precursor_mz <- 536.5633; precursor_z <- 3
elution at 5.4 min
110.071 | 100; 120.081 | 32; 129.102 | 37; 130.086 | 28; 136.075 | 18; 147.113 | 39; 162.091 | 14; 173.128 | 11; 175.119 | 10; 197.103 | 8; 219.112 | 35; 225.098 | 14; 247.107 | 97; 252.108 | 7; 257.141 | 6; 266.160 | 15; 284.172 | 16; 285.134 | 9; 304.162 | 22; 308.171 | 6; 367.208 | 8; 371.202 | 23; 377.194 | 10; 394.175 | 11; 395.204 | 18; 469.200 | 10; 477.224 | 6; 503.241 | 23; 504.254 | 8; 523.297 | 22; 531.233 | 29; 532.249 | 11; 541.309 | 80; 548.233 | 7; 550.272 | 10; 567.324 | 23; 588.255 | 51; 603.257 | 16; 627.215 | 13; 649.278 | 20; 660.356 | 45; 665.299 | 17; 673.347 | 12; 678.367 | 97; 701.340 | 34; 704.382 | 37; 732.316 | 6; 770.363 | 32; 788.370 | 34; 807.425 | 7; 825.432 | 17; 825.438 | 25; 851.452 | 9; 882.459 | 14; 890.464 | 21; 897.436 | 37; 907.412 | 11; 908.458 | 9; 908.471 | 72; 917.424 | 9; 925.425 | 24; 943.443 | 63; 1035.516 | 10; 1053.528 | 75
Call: GGHINDAFM(ox)TEDER (strong)
Elemental formula: C65H98N20O26S
Share of listed intensity explained: 14%
Bonds covered: 6 of 13
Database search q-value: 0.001
Residues the ladder does not order: G1-H3, I4-A7, F8-M9, E11-D12
Fragment matches: 175.119 [y1+]; 304.162 [y2+]; 548.233 [y4+]; 649.278 [y5+]; 252.108 [b3+]; 665.299 [b7+]; 732.316 [y6-CH4SO+]; 110.071 [imm H]; 120.081 [imm F]

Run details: The sample: material: cells. The peptides come from proteins digested with trypsin. Spectrometer: Orbitrap Fusion Lumos.